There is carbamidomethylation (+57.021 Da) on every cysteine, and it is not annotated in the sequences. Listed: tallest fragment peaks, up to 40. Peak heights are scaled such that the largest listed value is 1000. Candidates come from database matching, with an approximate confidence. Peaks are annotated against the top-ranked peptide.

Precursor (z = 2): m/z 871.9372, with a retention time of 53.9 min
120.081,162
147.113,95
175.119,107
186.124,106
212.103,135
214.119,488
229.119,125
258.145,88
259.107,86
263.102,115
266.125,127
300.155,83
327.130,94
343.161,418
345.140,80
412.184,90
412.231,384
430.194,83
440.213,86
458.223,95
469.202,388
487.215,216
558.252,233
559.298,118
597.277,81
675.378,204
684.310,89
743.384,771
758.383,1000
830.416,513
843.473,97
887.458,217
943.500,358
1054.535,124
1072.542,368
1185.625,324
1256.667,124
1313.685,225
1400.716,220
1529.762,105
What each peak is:
  120.081 imm. F
  147.113 y1
  186.124 a2
  214.119 b2
  229.119 int. VE
  258.145 y2-NH3
  266.125 int. HQ
  343.161 b3
  345.140 int. ESGA
  412.184 b4-H2O
  412.231 y3
  430.194 b4
  469.202 b5-H2O
  487.215 b5
  558.252 b6
  559.298 y4
  597.277 int. PSFHQ
  743.384 y6
  830.416 y7
  943.500 y8
  1054.535 y9-H2O
  1072.542 y9
  1185.625 y10
  1256.667 y11
  1313.685 y12
  1400.716 y13
  1529.762 y14
Putative peptide: (carb)-AVESGALELSPSFHQK
Reliability: 0.99
Also possible: nothing close
Modifications: carbamylation on the N-terminus | Precursor error: -2.1 ppm | Explained intensity: 73% | Backbone bonds with an ion: 12 of 15 | From protein: Valine--tRNA ligase, mitochondrial (VARS2, Q5ST30) | Location: 494-509 | Protein's organism: Homo sapiens | Precursor neutral mass: 1741.860 Da | Residues the ladder does not order: A1-V2, P11-S12, H14-Q15

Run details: The sample was prepared from Homo sapiens. Conditions of this sample: clinical group: histologically normal; time: adult; material: CD4+ T cells; extract: basic reversed-phase peptide fractionation; method: basic reversed-phase fractionation, LTQ Orbitrap Elite; fraction: 06. The digesting enzyme was trypsin. Fragmentation type: HCD.